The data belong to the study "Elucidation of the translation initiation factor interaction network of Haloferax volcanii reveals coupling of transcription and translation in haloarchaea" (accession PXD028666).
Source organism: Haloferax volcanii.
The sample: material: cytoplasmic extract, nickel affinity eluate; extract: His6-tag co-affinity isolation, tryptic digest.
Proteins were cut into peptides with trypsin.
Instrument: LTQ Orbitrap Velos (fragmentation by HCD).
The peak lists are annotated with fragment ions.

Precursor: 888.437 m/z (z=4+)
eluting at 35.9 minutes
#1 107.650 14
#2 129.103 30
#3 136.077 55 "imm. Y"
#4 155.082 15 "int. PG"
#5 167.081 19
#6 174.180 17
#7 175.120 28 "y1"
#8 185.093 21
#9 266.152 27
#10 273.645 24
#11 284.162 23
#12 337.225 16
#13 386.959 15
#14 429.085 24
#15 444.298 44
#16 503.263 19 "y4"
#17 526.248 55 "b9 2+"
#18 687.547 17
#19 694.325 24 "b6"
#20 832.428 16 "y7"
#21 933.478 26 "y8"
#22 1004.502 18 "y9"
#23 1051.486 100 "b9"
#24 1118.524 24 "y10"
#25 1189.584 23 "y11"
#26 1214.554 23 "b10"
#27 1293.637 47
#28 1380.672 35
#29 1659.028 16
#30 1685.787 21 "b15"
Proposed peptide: RHAEAELEDYLGDADPGPIQALANATTLDEAQR, probability 0.90
Modifications: none
Monoisotopic mass: 3549.6972 Da
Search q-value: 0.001
Residues the ladder does not order: R1-E6, L7-D9, L11-D15, P16-L22, T27-D29, E30-Q32